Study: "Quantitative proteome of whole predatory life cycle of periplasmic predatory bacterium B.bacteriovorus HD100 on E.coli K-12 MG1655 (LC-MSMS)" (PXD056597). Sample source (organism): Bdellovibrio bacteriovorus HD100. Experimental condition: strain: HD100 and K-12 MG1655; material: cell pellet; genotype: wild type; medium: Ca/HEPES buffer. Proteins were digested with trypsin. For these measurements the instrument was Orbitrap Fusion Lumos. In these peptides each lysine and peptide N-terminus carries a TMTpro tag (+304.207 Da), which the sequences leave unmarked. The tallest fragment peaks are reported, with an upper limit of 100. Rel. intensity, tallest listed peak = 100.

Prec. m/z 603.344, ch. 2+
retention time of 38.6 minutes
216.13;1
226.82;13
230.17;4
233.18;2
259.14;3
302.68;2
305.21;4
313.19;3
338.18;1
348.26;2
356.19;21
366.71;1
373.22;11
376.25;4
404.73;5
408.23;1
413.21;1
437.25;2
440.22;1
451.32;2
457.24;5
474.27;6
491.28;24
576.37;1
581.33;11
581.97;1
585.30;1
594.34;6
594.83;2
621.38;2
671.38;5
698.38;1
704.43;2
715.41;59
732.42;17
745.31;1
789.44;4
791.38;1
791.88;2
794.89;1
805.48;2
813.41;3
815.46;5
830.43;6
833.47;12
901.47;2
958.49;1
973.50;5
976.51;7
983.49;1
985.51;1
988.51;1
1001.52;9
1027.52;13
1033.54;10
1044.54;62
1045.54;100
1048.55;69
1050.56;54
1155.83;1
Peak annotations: {"259.14": "y2-NH3", "305.21": "cleaved tag", "348.26": "a1", "356.19": "y3-NH3", "373.22": "y3", "376.25": "b1", "457.24": "y4-NH3", "474.27": "y4", "491.28": "b2", "576.37": "a3", "585.30": "y5-NH3", "594.34": "p-H2O++", "594.83": "p-NH3++", "698.38": "y6-NH3", "704.43": "a4", "715.41": "y6", "732.42": "b4", "805.48": "a5", "813.41": "y7-NH3", "815.46": "b5-H2O", "830.43": "y7", "833.47": "b5"}
Peptide call: ADLQTPTR 95%
Molecular formula: C45[13C]7H89N13[15N]2O17; Calculated monoisotopic mass: 1204.6736 Da; Share of listed intensity explained: 33%; Cleavages seen: 4 of 7; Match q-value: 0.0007; Protein: Endolytic murein transglycosylase (mltG, Q6MRF5); Measured neutral mass: 1204.673 Da